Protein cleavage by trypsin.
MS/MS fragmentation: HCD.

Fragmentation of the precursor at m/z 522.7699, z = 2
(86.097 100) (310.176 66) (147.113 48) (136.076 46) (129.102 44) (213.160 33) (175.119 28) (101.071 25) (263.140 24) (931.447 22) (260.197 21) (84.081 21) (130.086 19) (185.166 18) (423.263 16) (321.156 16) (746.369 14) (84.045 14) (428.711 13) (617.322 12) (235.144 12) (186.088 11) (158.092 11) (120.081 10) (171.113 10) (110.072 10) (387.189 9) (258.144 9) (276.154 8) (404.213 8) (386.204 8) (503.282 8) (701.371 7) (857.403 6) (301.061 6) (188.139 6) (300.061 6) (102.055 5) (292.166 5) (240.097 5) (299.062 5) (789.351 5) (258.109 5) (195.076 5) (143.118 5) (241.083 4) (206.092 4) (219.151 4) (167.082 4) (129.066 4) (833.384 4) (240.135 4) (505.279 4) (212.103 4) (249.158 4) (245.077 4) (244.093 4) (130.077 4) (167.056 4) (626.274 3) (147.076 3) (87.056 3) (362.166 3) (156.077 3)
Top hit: LGQENVQEK [very high]
Mods: none; Elemental formula: C43H73N13O17; Calculated mass: 1043.5247 Da; Error: +0.5 ppm; Matched intensity: 48%; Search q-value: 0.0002; Precursor neutral mass: 1043.525 Da
What each peak is:
(86.097 100)(immonium L/I) (310.176 66)(?) (147.113 48)(y1+) (136.076 46)(?) (129.102 44)(y1-H2O+) (213.160 33)(?) (175.119 28)(?) (101.071 25)(immonium Q) (263.140 24)(?) (931.447 22)(y8+) (260.197 21)(?) (84.081 21)(immonium K-NH3) (130.086 19)(y1-NH3+) (185.166 18)(?) (423.263 16)(?) (321.156 16)(?) (746.369 14)(y6+) (84.045 14)(immonium E-H2O) (428.711 13)(y7-H2O++) (617.322 12)(y5+) (235.144 12)(?) (186.088 11)(?) (158.092 11)(?) (120.081 10)(?) (171.113 10)(b2+) (110.072 10)(?) (387.189 9)(y3-NH3+) (258.144 9)(y2-H2O+) (276.154 8)(y2+) (404.213 8)(y3+) (386.204 8)(y3-H2O+) (503.282 8)(y4+) (701.371 7)(?) (857.403 6)(y7-NH3+) (301.061 6)(?) (188.139 6)(?) (300.061 6)(?) (102.055 5)(immonium E) (292.166 5)(?) (240.097 5)(?) (299.062 5)(?) (789.351 5)(?) (258.109 5)(?) (195.076 5)(?) (143.118 5)(a2+) (241.083 4)(?) (206.092 4)(?) (219.151 4)(?) (167.082 4)(?) (129.066 4)(?) (833.384 4)(?) (240.135 4)(?) (505.279 4)(?) (212.103 4)(?) (249.158 4)(?) (245.077 4)(?) (244.093 4)(?) (130.077 4)(?) (167.056 4)(?) (626.274 3)(?) (147.076 3)(?) (87.056 3)(immonium N) (362.166 3)(?) (156.077 3)(?)